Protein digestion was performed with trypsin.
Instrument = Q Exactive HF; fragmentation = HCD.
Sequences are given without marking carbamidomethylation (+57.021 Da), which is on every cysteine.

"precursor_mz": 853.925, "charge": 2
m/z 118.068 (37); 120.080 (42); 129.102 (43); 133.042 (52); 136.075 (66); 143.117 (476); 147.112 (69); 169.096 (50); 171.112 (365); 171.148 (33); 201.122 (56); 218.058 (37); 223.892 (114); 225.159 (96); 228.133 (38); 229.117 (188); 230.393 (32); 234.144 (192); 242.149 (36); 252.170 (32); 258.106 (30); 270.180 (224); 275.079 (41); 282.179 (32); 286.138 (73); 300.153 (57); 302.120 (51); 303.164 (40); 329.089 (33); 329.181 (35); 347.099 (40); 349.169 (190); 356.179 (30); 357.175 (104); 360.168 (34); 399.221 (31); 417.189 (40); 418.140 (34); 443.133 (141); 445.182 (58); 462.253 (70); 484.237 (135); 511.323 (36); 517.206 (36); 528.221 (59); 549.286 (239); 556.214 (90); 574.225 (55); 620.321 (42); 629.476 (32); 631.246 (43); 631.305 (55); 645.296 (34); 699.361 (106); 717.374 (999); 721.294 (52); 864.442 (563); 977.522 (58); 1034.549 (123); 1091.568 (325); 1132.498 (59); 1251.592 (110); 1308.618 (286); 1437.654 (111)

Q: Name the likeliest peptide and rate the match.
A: AVVEGCGGIFPASIDSK (prob. 0.99)

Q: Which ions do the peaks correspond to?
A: immonium F at 120.08, y1-H2O at 129.10, immonium C(cam) at 133.04, a2 at 143.12, y1 at 147.11, int(PA) at 169.10, b2 at 171.11, int(SI) at 201.12, int(GC) at 218.06, int(GGI) at 228.13, int(VE) at 229.12, y2 at 234.14, b3-H2O at 252.17, b3 at 270.18, int(GCG) at 275.08, int(VEG) at 286.14, int(EGC-H2O) at 329.09, int(EGC) at 347.10, y3 at 349.17, b4 at 399.22, y4 at 462.25, int(PASID) at 484.24, y5 at 549.29, y6 at 620.32, y7-H2O at 699.36, y7 at 717.37, y8 at 864.44, y9 at 977.52, y10 at 1034.55, y11 at 1091.57, y12 at 1251.59, y13 at 1308.62, y14 at 1437.65

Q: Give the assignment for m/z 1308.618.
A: The ion y13 accounts for m/z 1308.618: the last 13 residues (GCGGIFPASIDSK), charge 1+.

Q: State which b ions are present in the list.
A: b2, b3 and b4.